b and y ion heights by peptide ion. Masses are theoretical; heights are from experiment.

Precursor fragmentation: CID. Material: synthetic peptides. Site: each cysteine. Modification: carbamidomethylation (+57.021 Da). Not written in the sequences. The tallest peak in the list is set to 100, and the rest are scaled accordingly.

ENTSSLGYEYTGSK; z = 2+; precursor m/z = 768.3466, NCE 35
#1 904.405 100 [y8]
#2 684.320 28 [y6]
#3 1017.489 27 [y9]
#4 596.280 21 [y11(2+)]
#5 847.383 21 [y7]
#6 1104.521 20 [y10]
#7 555.277 16 [y5]
#8 1191.553 13 [y11]
#9 392.214 8 [y4]
#10 1292.600 8 [y12]
#11 632.289 7 [b6]
#12 291.166 5 [y3]
#13 646.804 4 [y12(2+)]
#14 452.706 3 [y8(2+)]
#15 689.310 3 [b7]
#16 703.825 3 [y13(2+)]
#17 852.373 3 [b8]
#18 981.416 3 [b9]
#19 244.093 2 [b2]
#20 432.173 2 [b4]
#21 509.248 2 [y9(2+)]
#22 519.205 2 [b5]
#23 1144.479 2 [b10]
#24 1245.527 2 [b11]
#25 1389.580 2 [b13]
#26 345.140 1 [b3]
#27 552.764 1 [y10(2+)]

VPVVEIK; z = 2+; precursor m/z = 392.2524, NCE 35
#1 342.718 100 [y6(2+)]
#2 587.376 20 [y5]
#3 260.197 15 [y2]
#4 684.429 14 [y6]
#5 524.308 10 [b5]
#6 197.128 7 [b2]
#7 488.308 5 [y4]
#8 147.113 2 [y1]
#9 294.192 2 [y5(2+)]
#10 296.197 2 [b3]
#11 637.392 1 [b6]

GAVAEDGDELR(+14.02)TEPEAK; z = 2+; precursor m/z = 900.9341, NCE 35
#1 1357.623 100 [b13]
#2 792.363 62 [b15(2+)]
#3 1258.627 54 [y11]
#4 444.245 50 [y4]
#5 836.905 50 [y15(2+)]
#6 1086.579 39 [y9]
#7 844.452 32 [y7]
#8 629.817 31 [y11(2+)]
#9 1583.718 31 [b15]
#10 787.371 27 [y14(2+)]
#11 1373.654 22 [y12]
#12 957.536 21 [y8]
#13 1127.533 17 [b11]
#14 872.423 16 [y16(2+)]
#15 674.336 15 [y6]
#16 715.289 13 [b8]
#17 827.881 12 [b16(2+)]
#18 1201.606 10 [y10]
#19 687.331 9 [y12(2+)]
#20 299.171 8 [b4]
#21 1654.755 8 [b16]
#22 543.241 7 [b6]
#23 573.288 7 [y5]
#24 1502.697 6 [y13]
#25 1573.734 6 [y14]
#26 600.262 5 [b7]
#27 751.852 4 [y13(2+)]
#28 1228.580 4 [b12]
#29 479.272 3 [y8(2+)]
#30 679.315 3 [b13(2+)]
#31 428.214 2 [b5]
#32 543.793 2 [y9(2+)]
#33 1454.676 2 [b14]
#34 564.270 1 [b11(2+)]
#35 614.794 1 [b12(2+)]
#36 1672.802 1 [y15]

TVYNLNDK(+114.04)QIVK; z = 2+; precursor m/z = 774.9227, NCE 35
#1 674.865 100 [y10(2+)]
#2 958.532 39 [y7]
#3 729.462 25 [y5]
#4 1071.616 19 [y8]
#5 593.333 15 [y9(2+)]
#6 1185.659 15 [y9]
#7 1402.733 14 [b11]
#8 652.336 13 [b10(2+)]
#9 1348.722 10 [y10]
#10 487.324 9 [y4]
#11 591.314 8 [b5]
#12 844.489 8 [y6]
#13 359.265 7 [y3]
#14 701.870 7 [b11(2+)]
#15 820.384 7 [b7]
#16 724.399 6 [y11(2+)]
#17 1303.664 6 [b10]
#18 478.230 5 [b4]
#19 1190.580 5 [b9]
#20 246.181 4 [y2]
#21 364.187 4 [b3]
#22 1062.521 4 [b8]
#23 705.357 3 [b6]
#24 531.764 2 [b8(2+)]
#25 536.311 2 [y8(2+)]
#26 422.748 1 [y6(2+)]

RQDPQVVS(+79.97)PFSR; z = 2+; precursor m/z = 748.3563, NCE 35
#1 400.194 100 [b3]
#2 1096.519 55 [y9]
#3 506.272 54 [y4]
#4 999.466 24 [y8]
#5 823.442 12 [b7]
#6 673.271 11 [y5]
#7 724.374 11 [b6]
#8 625.305 5 [b5]
#9 362.690 3 [b6(2+)]
#10 772.339 3 [y6]
#11 1234.562 3 [b10]
#12 262.151 2 [y2]
#13 285.167 2 [b2]
#14 409.219 2 [y3]
#15 617.784 2 [b10(2+)]
#16 670.306 2 [y11(2+)]
#17 871.407 2 [y7]
#18 1211.546 2 [y10]
#19 386.673 1 [y6(2+)]
#20 500.237 1 [y8(2+)]
#21 661.300 1 [b11(2+)]

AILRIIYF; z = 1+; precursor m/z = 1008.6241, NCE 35
#1 843.545 100 [b7]
#2 454.314 49 [b4]
#3 680.482 26 [b6]
#4 567.398 17 [b5]
#5 711.419 9 [y5]
#6 824.503 7 [y6]
#7 298.213 5 [b3]
#8 555.318 5 [y4]
#9 329.150 2 [y2]
#10 937.587 2 [y7]

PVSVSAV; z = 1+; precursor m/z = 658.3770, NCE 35
#1 541.298 100 [b6]
#2 470.261 59 [b5]
#3 383.229 55 [b4]
#4 284.160 33 [b3]
#5 462.256 25 [y5]
#6 276.155 10 [y3]
#7 197.128 8 [b2]
#8 375.224 8 [y4]

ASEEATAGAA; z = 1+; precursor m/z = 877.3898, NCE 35
#1 788.342 100 [b9]
#2 660.284 21 [b7]
#3 717.305 15 [b8]
#4 589.246 4 [b6]
#5 390.198 2 [y5]
#6 488.199 2 [b5]
#7 590.278 2 [y7]
#8 417.162 1 [b4]